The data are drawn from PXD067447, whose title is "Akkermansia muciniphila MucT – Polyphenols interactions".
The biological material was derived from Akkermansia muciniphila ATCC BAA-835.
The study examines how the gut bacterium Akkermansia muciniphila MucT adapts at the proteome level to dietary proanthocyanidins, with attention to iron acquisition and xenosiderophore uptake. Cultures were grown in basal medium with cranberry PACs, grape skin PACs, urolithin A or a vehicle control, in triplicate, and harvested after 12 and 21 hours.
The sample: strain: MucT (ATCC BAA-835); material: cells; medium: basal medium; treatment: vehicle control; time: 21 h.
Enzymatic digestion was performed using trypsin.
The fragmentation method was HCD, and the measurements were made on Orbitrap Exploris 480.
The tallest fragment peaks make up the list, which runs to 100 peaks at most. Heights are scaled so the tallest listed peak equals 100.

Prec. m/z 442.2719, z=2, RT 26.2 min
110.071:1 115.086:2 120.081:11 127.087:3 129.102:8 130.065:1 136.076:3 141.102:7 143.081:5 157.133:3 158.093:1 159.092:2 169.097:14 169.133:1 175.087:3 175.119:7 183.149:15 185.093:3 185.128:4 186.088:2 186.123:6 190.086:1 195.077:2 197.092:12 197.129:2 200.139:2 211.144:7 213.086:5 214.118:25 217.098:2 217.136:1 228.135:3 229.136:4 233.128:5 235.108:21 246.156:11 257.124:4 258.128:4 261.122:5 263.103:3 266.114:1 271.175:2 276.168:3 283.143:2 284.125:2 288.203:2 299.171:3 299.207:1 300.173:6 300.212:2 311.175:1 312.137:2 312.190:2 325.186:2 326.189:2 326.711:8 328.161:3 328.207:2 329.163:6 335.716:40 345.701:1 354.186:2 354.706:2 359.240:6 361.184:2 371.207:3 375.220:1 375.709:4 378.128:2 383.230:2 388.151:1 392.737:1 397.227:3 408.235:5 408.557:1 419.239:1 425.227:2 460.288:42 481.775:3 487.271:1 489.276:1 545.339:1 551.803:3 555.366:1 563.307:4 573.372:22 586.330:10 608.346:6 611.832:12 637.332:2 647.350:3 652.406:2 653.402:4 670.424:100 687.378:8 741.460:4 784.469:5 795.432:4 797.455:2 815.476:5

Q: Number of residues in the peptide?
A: Length: 8 residues.

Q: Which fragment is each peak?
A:
y1 +R: 175.12
y2 +L: 288.20
y3 +A: 359.24
y4 +T: 460.29
y5 +L: 573.37
y6 +P: 670.42
y6++: 335.72
y7 +N: 784.47
y7++: 392.74
b2 +VN: 214.12
b3 +P: 311.18
y1-NH3: 158.09
y2-NH3: 271.18
y5-H2O: 555.37
y6-NH3: 653.40
y6-H2O++: 326.71
b2-NH3: 197.09
a2: 186.12
int(AL-CO): 157.13
int(PL-CO): 183.15
int(AL): 185.13
int(PL): 211.14
int(PLT): 312.19
int(NPL): 325.19
int(PLTA): 383.23

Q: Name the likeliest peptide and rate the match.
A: VNPLTALR (99%)
Likely also present: DFDPAPYFKTPKDAR, 4+, precursor 442.72. Ions: y2 246.16, b2 263.10, y3 361.18, b3 378.13, y4 489.28, y5 586.33, y6 687.38, y7 815.48